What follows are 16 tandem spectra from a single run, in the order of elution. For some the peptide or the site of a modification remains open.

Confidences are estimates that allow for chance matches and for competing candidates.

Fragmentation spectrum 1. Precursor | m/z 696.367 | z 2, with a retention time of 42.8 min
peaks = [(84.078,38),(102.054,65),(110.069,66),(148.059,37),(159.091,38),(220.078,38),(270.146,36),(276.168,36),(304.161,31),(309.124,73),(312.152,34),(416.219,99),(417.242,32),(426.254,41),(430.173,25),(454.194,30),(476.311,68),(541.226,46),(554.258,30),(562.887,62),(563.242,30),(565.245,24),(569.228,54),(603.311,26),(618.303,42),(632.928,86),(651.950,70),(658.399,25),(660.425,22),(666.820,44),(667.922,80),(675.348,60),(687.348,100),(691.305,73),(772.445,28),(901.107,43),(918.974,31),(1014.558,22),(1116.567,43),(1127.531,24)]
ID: KFGESAANAVLER (prob. 90%)
Mods: none
Molecular formula: C60H98N18O20
Backbone bonds with an ion: 4 of 12
Assignments:
imm. E 102.054
b2 276.168
y2 304.161
y3 417.242
y7 772.445
y11 1116.567

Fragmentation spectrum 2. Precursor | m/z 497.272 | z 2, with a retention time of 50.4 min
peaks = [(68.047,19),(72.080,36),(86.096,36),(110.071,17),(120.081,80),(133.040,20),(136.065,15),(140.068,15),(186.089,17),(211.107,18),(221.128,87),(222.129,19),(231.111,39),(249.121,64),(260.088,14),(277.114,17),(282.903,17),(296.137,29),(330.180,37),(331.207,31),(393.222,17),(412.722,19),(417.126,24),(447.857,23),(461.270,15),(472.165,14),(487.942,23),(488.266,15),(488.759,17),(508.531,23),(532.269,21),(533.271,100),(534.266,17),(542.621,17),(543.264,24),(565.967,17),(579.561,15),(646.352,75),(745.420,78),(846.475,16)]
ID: FTVLSDGVR (prob. 99%)
Mods: none
Molecular formula: C44H72N12O14
Backbone bonds with an ion: 5 of 8
Assignments:
imm. V 72.080
imm. L/I 86.096
imm. F 120.081
a2 221.128
a2 M+1 222.129
b2-H2O 231.111
b2 249.121
SDG internal 260.088
b3-H2O 330.180
y3 331.207
b4 461.270
parent-H2O++ 488.266
parent-NH3++ 488.759
y5 533.271
y6 646.352
y7 745.420
y8 846.475

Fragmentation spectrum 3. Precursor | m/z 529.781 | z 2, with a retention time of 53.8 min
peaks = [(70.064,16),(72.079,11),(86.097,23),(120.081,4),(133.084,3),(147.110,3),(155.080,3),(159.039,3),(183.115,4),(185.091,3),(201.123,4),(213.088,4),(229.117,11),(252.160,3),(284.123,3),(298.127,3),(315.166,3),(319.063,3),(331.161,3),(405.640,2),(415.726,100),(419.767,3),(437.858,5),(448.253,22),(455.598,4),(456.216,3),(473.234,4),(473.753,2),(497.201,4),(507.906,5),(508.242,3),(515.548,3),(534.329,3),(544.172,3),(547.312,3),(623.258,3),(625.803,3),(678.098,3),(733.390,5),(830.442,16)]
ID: LDPDAVPGFK (prob. 99%)
Mods: none
Molecular formula: C49H75N11O15
Backbone bonds with an ion: 5 of 9
Assignments:
imm. P 70.064
imm. V 72.079
imm. L/I 86.097
imm. F 120.081
y1 147.110
PG internal 155.080
DP-CO internal 185.091
a2 201.123
DP internal 213.088
b2 229.117
PDA internal 284.123
y8++ 415.726
y4 448.253
y9++ 473.234
y7 733.390
y8 830.442

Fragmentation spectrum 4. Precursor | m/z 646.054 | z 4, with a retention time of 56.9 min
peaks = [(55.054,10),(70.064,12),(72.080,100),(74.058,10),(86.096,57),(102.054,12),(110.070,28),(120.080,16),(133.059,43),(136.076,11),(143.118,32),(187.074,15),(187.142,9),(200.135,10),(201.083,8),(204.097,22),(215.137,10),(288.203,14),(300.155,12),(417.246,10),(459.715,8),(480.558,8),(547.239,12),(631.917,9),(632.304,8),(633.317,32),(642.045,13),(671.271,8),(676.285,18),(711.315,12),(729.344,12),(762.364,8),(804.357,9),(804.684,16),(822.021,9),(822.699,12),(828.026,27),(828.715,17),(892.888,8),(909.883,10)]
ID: VADRPEEYC[+57.0215]EFHSSQITDELR (prob. 90%)
Mods: carbamidomethylation on C9
Molecular formula: C109H165N31O40S
Backbone bonds with an ion: 6 of 20
Assignments:
imm. P 70.064
imm. V 72.080
imm. T 74.058
imm. L/I 86.096
imm. E 102.054
imm. H 110.070
imm. F 120.080
imm. Y 136.076
a2 143.118
IT-CO internal 187.142
IT internal 215.137
y2 288.203
y3 417.246
y5 633.317
y19+++ 804.357
y19+++ M+1 804.684
y20+++ 828.026
y14++ 892.888
b15-NH3++ 909.883

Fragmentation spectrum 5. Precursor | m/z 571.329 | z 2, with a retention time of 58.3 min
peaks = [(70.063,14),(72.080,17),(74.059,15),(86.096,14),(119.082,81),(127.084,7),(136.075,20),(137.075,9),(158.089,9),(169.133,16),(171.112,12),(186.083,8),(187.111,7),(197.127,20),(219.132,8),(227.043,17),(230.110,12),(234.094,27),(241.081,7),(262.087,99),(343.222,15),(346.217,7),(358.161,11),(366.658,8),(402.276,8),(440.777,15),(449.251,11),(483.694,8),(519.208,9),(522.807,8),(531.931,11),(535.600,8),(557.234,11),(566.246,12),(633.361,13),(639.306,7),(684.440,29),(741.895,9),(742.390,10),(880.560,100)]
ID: TC[+57.0215]PVPVLTVR (prob. 60%)
Assignments:
imm. P 70.063
imm. V 72.080
a1 74.059
imm. L/I 86.096
PV-CO internal 169.133
PV internal 197.127
a2 234.094
b2 262.087
y8++ 440.777
y6 684.440
y8 880.560

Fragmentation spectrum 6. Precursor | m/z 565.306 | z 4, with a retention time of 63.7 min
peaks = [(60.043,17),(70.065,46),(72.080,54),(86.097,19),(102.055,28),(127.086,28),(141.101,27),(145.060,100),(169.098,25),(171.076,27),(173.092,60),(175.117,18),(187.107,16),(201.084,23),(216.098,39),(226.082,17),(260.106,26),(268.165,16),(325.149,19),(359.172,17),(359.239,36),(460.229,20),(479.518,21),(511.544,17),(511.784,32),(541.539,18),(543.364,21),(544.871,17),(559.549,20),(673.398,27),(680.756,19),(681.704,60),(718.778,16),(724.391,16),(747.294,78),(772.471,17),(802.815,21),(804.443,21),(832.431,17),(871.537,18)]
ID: SGAPAVLNRPDHNAVESALALR (prob. 90%)
Mods: none
Molecular formula: C96H160N32O31
Backbone bonds with an ion: 6 of 21
Assignments:
a1 60.043
imm. P 70.065
imm. V 72.080
imm. L/I 86.097
imm. E 102.055
b2 145.060
y1 175.117
b3 216.098
PAV internal 268.165
y3 359.239
y5 543.364
y19+++ 681.704
y21+++ 724.391

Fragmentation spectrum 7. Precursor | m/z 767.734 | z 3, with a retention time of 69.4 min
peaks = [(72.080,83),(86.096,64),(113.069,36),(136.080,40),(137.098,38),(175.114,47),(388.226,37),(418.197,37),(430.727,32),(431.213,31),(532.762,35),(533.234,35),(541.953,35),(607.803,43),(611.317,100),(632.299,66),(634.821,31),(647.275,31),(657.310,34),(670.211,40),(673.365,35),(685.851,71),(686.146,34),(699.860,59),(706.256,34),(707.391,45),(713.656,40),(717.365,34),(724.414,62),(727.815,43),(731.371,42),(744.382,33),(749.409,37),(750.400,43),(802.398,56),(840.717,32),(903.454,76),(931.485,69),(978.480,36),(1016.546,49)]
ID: SRLESVSTAPEGALTAVVDNER (prob. 90%)
Mods: none
Molecular formula: C95H161N29O37
Backbone bonds with an ion: 10 of 21
Assignments:
imm. V 72.080
imm. L/I 86.096
y3 418.197
b8++ 430.727
y4 533.234
b12++ 607.803
y5 632.299
b13-NH3++ 634.821
y13++ 685.851
b14++ 699.860
y6 731.371
b15++ 750.400
y7 802.398
y8 903.454
b9 931.485
y9 1016.546

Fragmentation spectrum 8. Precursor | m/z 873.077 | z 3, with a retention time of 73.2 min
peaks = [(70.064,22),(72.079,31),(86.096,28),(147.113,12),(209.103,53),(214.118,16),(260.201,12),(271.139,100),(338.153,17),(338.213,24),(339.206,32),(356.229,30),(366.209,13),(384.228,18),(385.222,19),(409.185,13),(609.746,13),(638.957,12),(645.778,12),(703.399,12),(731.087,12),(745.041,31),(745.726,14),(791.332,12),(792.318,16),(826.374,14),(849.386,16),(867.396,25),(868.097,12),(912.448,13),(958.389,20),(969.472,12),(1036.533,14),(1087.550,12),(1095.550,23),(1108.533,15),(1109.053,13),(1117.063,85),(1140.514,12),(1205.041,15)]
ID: AHEALEEADHDAYEGFEGGLESLK (prob. 90%)
Mods: none
Molecular formula: C113H165N29O43
Backbone bonds with an ion: 10 of 23
Assignments:
imm. L/I 86.096
y1 147.113
b2 209.103
y2 260.201
b4 409.185
b11++ 609.746
y7 703.399
b14++ 791.332
y15++ 826.374
y23+++ 849.386
parent-NH3+++ 867.396
y10 1036.533
y21++ 1140.514
y22++ 1205.041

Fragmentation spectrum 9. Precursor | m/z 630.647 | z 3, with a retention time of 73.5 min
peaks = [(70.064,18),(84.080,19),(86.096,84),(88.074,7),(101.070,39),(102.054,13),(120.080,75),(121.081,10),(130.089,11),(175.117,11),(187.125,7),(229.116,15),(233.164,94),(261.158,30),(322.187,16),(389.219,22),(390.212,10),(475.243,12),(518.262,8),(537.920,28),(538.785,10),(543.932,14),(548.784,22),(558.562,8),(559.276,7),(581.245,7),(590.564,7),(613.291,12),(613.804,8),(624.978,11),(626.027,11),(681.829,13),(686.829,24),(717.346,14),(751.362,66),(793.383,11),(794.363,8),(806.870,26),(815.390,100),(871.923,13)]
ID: FIQEFEFRPTSGEFR (prob. 99%)
Mods: none
Molecular formula: C88H124N22O25
Backbone bonds with an ion: 10 of 14
Assignments:
imm. P 70.064
imm. L/I 86.096
imm. Q 101.070
imm. E 102.054
imm. F 120.080
y1 175.117
a2 233.164
b2 261.158
y2 322.187
b3 389.219
y8++ 475.243
b4 518.262
y9++ 548.784
y10++ 613.291
parent-NH3+++ 624.978
y11++ 686.829
y12++ 751.362
y7 793.383
b6 794.363
y13-NH3++ 806.870
y13++ 815.390
y14++ 871.923

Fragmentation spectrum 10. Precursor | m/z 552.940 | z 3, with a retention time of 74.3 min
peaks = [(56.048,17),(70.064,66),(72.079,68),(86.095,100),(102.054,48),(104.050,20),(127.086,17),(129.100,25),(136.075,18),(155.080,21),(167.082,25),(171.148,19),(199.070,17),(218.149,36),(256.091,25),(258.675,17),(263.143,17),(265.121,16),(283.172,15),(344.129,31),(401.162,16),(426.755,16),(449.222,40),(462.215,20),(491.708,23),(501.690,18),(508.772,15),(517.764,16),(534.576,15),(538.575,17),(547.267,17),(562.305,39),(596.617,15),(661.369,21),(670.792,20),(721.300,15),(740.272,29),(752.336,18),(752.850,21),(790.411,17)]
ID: EMTYVVGSEVLGGMGK (prob. 90%)
Mods: none
Molecular formula: C71H117N17O24S2
Backbone bonds with an ion: 4 of 15
Assignments:
imm. V 72.079
imm. L/I 86.095
a1 102.054
imm. Y 136.075
b3-H2O 344.129
y5 449.222
parent-NH3+++ 547.267
y6 562.305
y7 661.369
y8 790.411

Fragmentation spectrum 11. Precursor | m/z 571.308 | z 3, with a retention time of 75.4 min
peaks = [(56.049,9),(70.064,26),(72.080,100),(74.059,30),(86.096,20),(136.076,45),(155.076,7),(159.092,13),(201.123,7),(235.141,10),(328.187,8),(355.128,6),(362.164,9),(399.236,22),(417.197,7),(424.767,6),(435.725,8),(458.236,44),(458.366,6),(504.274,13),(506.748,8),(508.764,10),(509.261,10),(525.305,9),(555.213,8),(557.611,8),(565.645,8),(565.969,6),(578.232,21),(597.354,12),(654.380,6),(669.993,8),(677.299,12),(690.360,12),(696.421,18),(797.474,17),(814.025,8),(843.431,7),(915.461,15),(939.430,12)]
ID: RLPVMVTPQWVETR (prob. 90%)
Mods: none
Molecular formula: C77H126N22O20S
Backbone bonds with an ion: 6 of 13
Assignments:
imm. P 70.064
imm. V 72.080
imm. T 74.059
imm. L/I 86.096
imm. W 159.092
VT internal 201.123
b7++ 399.236
y7++ 458.236
y4 504.274
y8++ 508.764
parent-NH3+++ 565.645
b5 597.354
b11++ 654.380
y5 690.360
b6 696.421
b7 797.474
y7 915.461

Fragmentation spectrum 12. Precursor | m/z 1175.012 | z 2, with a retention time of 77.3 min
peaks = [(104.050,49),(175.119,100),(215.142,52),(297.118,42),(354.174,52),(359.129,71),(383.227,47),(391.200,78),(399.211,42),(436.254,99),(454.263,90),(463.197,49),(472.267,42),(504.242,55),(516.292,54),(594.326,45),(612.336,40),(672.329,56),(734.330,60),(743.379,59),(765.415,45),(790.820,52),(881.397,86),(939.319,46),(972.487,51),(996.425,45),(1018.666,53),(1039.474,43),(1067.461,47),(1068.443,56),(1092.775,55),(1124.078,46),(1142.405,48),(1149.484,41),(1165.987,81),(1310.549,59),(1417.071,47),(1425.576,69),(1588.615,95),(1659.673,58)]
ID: TLVSAMSAYDENADFEDVTDR (prob. 99%)
Mods: none
Molecular formula: C98H149N25O40S
Backbone bonds with an ion: 8 of 20
Assignments:
y1 175.119
b4-H2O 383.227
b5-H2O 454.263
y6 734.330
b8-H2O 743.379
y7 881.397
y8 996.425
b10 1039.474
y9 1067.461
y11 1310.549
y12 1425.576
y14 1659.673

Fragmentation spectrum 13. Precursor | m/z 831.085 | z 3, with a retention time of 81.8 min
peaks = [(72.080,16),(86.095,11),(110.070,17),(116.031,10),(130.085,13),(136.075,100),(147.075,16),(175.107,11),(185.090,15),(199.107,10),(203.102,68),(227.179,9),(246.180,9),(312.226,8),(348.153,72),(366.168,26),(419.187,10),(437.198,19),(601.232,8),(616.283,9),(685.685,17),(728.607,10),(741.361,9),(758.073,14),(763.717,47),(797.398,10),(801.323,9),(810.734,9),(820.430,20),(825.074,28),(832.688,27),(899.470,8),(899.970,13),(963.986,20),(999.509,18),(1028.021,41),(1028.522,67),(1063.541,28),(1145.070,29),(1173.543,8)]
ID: TTYAGAETGHQLLHTMYEQLVK (prob. 90%)
Mods: none
Molecular formula: C110H171N29O35S
Backbone bonds with an ion: 9 of 21
Assignments:
imm. V 72.080
imm. L/I 86.095
imm. H 110.070
y1-NH3 130.085
imm. Y 136.075
a2 175.107
b2-H2O 185.090
b2 203.102
y2 246.180
b3-H2O 348.153
b3 366.168
b4-H2O 419.187
b4 437.198
y20+++ 763.717
y21+++ 797.398
y13++ 820.430
parent-H2O+++ 825.074
y15++ 899.470
y15++ M+1 899.970
y16++ 963.986
y17++ 999.509
y18++ 1028.021
y18++ M+1 1028.522
y19++ 1063.541
y20++ 1145.070

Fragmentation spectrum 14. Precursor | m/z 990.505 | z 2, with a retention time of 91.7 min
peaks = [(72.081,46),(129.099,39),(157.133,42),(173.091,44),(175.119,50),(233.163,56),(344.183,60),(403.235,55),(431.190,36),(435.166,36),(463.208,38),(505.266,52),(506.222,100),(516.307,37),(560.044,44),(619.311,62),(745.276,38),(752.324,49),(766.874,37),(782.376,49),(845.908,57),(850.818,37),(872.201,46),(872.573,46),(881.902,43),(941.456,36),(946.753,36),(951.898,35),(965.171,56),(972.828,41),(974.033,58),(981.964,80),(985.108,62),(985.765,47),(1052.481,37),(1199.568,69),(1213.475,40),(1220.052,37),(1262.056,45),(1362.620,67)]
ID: AFALIHGQDFGDILSGYR (prob. 60%); alternatively GTYFTALANGEAIPAGRDR (prob. 10%)
More than one peptide fits the precursor and some of the fragments.
Assignments for the first candidate:
y1 175.119
b4 403.235
y9-H2O++ 505.266
Probable co-eluting peptide: AFTEGIYFDGSSIDGFVR (2+, m/z 990.98): b5 506.222, b6 619.311, b7 782.376, y11 1199.568

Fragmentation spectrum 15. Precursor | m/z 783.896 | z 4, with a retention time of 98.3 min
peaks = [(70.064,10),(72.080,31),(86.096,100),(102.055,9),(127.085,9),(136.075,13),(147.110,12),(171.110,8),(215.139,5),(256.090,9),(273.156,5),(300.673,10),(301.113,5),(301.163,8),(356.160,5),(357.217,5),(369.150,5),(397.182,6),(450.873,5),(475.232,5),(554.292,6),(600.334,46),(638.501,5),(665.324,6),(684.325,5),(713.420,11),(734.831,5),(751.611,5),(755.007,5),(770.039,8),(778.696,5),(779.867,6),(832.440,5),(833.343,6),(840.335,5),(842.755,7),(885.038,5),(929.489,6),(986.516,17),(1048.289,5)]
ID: GGSVTTLGLEEDGIAAVYGNELGSEIPQEVK (prob. 60%)
Assignments:
imm. P 70.064
imm. V 72.080
imm. L/I 86.096
imm. E 102.055
imm. Y 136.075
y1 147.110
TL internal 215.139
y5++ 300.673
GNE internal 301.113
y6++ 357.217
y5 600.334
y6 713.420
y8 929.489
y9 986.516

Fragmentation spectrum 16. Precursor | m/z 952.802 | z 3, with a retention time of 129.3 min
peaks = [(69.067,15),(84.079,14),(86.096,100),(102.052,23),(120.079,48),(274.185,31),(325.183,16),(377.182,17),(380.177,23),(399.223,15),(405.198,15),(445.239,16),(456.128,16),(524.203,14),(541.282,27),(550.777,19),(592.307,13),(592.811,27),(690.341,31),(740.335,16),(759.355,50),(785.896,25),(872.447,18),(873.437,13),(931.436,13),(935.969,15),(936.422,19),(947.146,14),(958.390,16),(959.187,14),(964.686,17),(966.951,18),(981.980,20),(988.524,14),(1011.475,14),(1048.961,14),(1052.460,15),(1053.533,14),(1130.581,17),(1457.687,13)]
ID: RGDPANEILSFAGEIDADLISMGTHAR (prob. 90%)
Mods: none
Molecular formula: C121H194N36O42S
Backbone bonds with an ion: 8 of 26
Assignments:
imm. L/I 86.096
imm. F 120.079
y7++ 380.177
y5 541.282
y10++ 550.777
b7 740.335
y7 759.355
b15++ 785.896
y8 872.447
parent-NH3+++ 947.146
b10 1053.533
b14 1457.687

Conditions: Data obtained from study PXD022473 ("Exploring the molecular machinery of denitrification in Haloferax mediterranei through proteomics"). The sample was obtained from Haloferax mediterranei ATCC 33500. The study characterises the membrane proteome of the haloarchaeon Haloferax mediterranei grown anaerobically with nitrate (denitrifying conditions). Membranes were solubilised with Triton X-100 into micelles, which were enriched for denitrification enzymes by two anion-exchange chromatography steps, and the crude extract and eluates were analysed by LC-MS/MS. Sample details: strain: R-4 (ATCC 33500); material: membrane fraction (detergent micelles); genotype: wild type; treatment: anaerobic with 50 mM nitrate (denitrifying); time: 6 days anaerobic incubation; medium: 20% salt water with 0.5% yeast extract; extract: Triton X-100 solubilised membrane proteins; method: reversed-phase peptide LC, positive ESI QTOF, Auto MS/MS. Digestion protease: trypsin. For these spectra the fragmentation method was CID.